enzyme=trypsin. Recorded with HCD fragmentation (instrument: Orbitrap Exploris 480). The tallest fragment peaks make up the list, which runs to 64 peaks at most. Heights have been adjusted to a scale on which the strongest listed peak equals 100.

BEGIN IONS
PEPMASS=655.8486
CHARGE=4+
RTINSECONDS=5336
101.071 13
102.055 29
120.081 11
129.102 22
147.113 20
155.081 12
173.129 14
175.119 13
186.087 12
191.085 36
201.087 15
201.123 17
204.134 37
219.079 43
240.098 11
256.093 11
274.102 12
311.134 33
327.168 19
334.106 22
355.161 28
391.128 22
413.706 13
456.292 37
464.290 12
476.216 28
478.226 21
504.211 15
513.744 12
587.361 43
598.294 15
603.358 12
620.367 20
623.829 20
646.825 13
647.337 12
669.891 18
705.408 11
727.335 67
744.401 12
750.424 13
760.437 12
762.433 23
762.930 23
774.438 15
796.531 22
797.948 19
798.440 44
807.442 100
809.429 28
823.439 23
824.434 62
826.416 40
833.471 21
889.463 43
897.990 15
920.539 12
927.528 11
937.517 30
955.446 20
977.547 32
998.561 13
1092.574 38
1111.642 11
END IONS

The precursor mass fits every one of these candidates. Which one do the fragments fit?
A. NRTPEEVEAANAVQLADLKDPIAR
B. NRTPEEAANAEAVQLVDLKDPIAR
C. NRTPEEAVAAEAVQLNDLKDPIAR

A fits best.

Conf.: firm, 99%
Annotated peaks:
  175.119 y1
  456.292 y4
  927.528 y8
  998.561 y9
  1111.642 y10
  669.891 y12 2+
  705.408 y13 2+
  762.433 y14 2+
  797.948 y15 2+
  833.471 y16 2+
  897.990 y17 2+
  598.294 b5
  727.335 b6
  826.416 b7
  413.706 b7 2+
  955.446 b8
  478.226 b8 2+
  513.744 b9 2+
  889.463 y17-NH3 2+
  355.161 b6-H2O 2+
  101.071 Imm-Q
  102.055 Imm-E
  762.930 y14 2+ iso1
Likely also present: M[Oxidation]ADGIGYPVMLK, charge 2, m/z 655.83; its peaks: y1 147.113, b2 219.079, b3 334.106, b4 391.128, b5 504.211, y5 587.361, y6 750.424, y7 807.442, y9 977.547, y10 1092.574